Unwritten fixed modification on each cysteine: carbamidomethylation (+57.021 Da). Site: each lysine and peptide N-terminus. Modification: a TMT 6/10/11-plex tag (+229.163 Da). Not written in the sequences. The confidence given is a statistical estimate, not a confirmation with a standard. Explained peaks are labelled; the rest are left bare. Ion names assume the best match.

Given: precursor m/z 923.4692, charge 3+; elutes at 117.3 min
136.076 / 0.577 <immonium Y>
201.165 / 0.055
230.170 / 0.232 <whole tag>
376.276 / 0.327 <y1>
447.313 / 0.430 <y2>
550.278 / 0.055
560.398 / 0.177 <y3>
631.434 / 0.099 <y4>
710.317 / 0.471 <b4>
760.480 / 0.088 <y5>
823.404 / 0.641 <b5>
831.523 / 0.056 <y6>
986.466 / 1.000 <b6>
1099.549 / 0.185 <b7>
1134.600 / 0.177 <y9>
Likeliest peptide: DYSDLYITSAYIGMDAEALAK
Certainty: 99%
Formula: C119[13C]8H196N24[15N]2O40S; Explained intensity: 98%; Bond coverage: 11 of 20; From protein: Regucalcin (rgn, Q6TLF6); Taxon: Danio rerio; Neutral mass: 2767.386 Da; Residues the ladder does not order: D1-D4, T8-I12, G13-D15

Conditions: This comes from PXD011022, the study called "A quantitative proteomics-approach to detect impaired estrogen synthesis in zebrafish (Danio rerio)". Source species: Danio rerio. Zebrafish were exposed for 21 days to the aromatase inhibitor fadrozole at 0, 0.1, 1 and 10 µg/L in a fish short-term reproduction assay to link aromatase inhibition with reproductive effects. Liver and gonad proteomes of each sex were quantified by TMT-6plex, with the dose groups and replicates pooled into one multiplexed run per tissue. The sample: material: liver; time: 21 days exposure. Protease: trypsin. Analysis was carried out on Q Exactive.